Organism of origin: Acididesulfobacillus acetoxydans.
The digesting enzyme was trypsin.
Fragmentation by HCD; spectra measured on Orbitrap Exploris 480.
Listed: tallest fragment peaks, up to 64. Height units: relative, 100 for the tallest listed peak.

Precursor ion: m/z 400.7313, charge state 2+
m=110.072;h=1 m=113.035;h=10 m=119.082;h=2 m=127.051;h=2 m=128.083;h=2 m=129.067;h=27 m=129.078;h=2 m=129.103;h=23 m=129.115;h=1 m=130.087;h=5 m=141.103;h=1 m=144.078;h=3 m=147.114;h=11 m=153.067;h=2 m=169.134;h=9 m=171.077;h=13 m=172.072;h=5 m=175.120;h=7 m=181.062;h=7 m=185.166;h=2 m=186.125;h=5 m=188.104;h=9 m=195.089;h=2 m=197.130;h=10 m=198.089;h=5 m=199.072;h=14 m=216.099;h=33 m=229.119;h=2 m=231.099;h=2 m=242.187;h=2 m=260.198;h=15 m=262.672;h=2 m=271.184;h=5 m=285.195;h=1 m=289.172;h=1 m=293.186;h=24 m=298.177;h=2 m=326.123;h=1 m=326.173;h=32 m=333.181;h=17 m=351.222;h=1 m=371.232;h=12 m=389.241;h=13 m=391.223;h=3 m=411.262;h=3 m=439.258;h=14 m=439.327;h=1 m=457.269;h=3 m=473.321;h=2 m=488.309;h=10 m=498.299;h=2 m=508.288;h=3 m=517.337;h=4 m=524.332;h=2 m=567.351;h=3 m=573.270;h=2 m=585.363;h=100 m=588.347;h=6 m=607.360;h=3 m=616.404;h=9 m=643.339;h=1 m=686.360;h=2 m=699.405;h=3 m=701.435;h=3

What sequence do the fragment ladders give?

With a charge of 2+, the precursor at m/z 400.7313 amounts to 799.448 Da as a neutral molecule.

y ladder, read from the C-terminal end, beginning with water plus a proton (19.018):
y1 147.114: +128.096 = K
y2 260.198: +113.084 = L/I
y3 389.241: +129.043 = E
y4 488.309: +99.068 = V
y5 585.363: +97.054 = P
y6 699.405: +114.042 = N
From the final y ion to the full peptide (MH+): 101.05 = T

The spectrum is assigned to TNPVELK, calculated mass 799.444 Da. These steps cannot tell L from I.

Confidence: 0.99
Peak assignments:
| m/z | ion |
|---|---|
| 585.36 | y5 |
| 216.10 | b2 |
| 326.17 | internal PVE |
| 293.19 | y5 2+ |
| 129.10 | y1-H2O |
| 260.20 | y2 |
| 199.07 | b2-NH3 |
| 439.26 | internal PVEL |
| 389.24 | y3 |
| 371.23 | y3-H2O |
| 147.11 | y1 |
| 197.13 | internal PV |
| 488.31 | y4 |
| 169.13 | internal PV-CO |
| 188.10 | a2 |
| 130.09 | y1-NH3 |
| 198.09 | b2-H2O |
| 699.41 | y6 |
| 567.35 | y5-H2O |
| 229.12 | internal VE |
| 242.19 | y2-H2O |